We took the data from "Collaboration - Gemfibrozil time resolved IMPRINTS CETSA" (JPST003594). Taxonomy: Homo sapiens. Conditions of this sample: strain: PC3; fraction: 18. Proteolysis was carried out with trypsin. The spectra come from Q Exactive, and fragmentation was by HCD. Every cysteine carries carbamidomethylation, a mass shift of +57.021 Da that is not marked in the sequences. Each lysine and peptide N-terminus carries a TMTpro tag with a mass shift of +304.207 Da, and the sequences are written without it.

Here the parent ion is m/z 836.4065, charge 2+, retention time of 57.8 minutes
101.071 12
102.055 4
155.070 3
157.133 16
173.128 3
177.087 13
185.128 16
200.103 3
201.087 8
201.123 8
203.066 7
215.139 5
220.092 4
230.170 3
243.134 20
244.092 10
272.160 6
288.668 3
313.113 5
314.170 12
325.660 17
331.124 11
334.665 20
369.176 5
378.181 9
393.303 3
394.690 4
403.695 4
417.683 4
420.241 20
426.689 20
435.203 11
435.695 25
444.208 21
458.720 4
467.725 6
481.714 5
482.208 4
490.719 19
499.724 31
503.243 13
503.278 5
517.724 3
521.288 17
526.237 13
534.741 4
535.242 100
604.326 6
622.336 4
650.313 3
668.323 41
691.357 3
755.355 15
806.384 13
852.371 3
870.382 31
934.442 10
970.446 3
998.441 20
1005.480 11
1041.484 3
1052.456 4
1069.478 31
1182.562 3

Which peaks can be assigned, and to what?
101.071: Q immonium, 102.055: E immonium, 177.087: y2, 272.160: y3-H2O, 313.113: internal-SDQ-H2O, 314.170: internal-ALE, 331.124: internal-SDQ, 420.241: b1, 503.278: b2-H2O, 521.288: b2, 604.326: b3-CH4SO, 650.313: b3-H2O, 668.323: b3, 691.357: b4-CH4SO, 755.355: b4, 806.384: b5-CH4SO, 852.371: b5-H2O, 870.382: b5, 934.442: b6-CH4SO, 970.446: a6, 998.441: b6, 1005.480: b7-CH4SO, 1041.484: a7, 1052.456: b7-NH3, 1069.478: b7, 1182.562: b8

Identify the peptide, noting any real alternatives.
  DTM[Oxidation]SDQALEALSA (confidence 99%)

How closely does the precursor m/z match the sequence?
Taking 836.4070 as the calculated m/z, the error equals -0.6 ppm.